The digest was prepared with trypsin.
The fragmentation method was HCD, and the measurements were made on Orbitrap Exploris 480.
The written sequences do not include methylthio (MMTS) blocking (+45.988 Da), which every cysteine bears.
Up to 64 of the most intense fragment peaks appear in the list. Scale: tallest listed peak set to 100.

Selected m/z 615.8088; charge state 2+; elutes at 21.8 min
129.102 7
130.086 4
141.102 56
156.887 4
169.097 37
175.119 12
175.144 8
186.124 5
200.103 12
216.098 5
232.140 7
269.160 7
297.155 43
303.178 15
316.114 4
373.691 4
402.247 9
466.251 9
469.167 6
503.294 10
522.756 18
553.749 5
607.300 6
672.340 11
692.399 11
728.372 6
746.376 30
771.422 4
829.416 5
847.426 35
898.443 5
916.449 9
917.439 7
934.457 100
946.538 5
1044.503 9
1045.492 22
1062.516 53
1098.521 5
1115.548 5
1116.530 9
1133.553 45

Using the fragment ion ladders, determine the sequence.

Precursor m/z = 615.8088, charge = 2+, neutral mass = 1229.603 Da.

y fragments, read from the C-terminus, starting with one water and one proton (19.018):
y1 175.119: +156.101 = R
y2 232.140: +57.021 = G
y3 303.178: +71.038 = A
y4 402.247: +99.069 = V
y5 503.294: +101.047 = T
y7 746.376: +243.082 = a gap that could be D + Q, or E + N, or G + W
y8 847.426: +101.050 = T
y9 934.457: +87.031 = S
y10 1062.516: +128.059 = Q
y11 1133.553: +71.037 = A
MH+ - last y ion: 97.06 = P

b ladder, read from the N-terminal end, beginning with a proton (1.007):
b2 169.097: +168.090 = a gap that could be A + P
b3 297.155: +128.058 = Q

From these steps alone: PAQST(243.082 Da)TVAGR.

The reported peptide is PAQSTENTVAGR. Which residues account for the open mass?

Gap 243.082 -> EN (243.086)
Peptide mass: 1229.600 Da (calculated).

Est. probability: 99%
Fragment matches: a2 at 141.102, b2 at 169.097, y1 at 175.119, internal-AQ at 200.103, internal-QS at 216.098, y2 at 232.140, a3 at 269.160, b3 at 297.155, y3 at 303.178, y7^2 at 373.691, y4 at 402.247, y5 at 503.294, y10-18^2 at 522.756, y7-18 at 728.372, y7 at 746.376, y8-18 at 829.416, y8 at 847.426, y9-18 at 916.449, y9-17 at 917.439, y9 at 934.457, y10-18 at 1044.503, y10-17 at 1045.492, y10 at 1062.516, y11-18 at 1115.548, y11-17 at 1116.530, y11 at 1133.553